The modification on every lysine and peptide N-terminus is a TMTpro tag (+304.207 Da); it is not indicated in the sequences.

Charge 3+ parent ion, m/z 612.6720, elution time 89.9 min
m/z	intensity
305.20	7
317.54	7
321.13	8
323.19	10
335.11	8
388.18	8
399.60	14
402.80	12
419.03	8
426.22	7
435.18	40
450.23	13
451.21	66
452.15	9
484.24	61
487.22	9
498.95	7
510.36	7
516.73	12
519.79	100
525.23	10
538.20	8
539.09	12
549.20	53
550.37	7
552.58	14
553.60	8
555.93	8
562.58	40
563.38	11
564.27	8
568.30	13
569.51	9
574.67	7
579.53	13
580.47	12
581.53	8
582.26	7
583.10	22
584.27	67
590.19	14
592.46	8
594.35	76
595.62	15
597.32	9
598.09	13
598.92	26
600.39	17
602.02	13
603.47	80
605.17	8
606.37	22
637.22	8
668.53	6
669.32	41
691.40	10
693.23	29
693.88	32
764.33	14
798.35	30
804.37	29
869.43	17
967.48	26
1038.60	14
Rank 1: SGLELYAEW(diox)K (very likely, 90%)
Mods: dioxidation on W9
Theoretical neutral mass: 1834.9962 Da
Intensity explained: 44%
Cleavages seen: 6 of 9
Protein match: DNA-directed RNA polymerase II subunit RPB1 (Polr2a, P08775)
Position in protein: 194-203
Species: Mus musculus
Order taken from the database: S1-E4
Annotated peaks:
335.11  y2++
402.80  b5++
435.18  y4++
451.21  y1
452.15  y1 isotope
484.24  b6++
516.73  y5++
519.79  b7++
584.27  b8++
669.32  y2
691.40  b4
693.23  b9++
798.35  y3
804.37  b5
869.43  y4
967.48  b6
1038.60  b7

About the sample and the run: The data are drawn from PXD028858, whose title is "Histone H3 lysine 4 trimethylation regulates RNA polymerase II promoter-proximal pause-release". This sample is of Mus musculus origin. Recorded for this sample: strain: E14 embryonic stem cells, DPY30-mAID; material: cells; extract: immunoprecipitate; mixed conditions: vehicle (DMSO) 0 h and auxin 8 h; anti-RNA polymerase II and IgG control pull-downs. Digestion enzyme: trypsin. For these measurements the instrument was Orbitrap Fusion Lumos and fragmentation was done by CID. Fragments were measured at unit resolution, so match them within 0.5 m/z.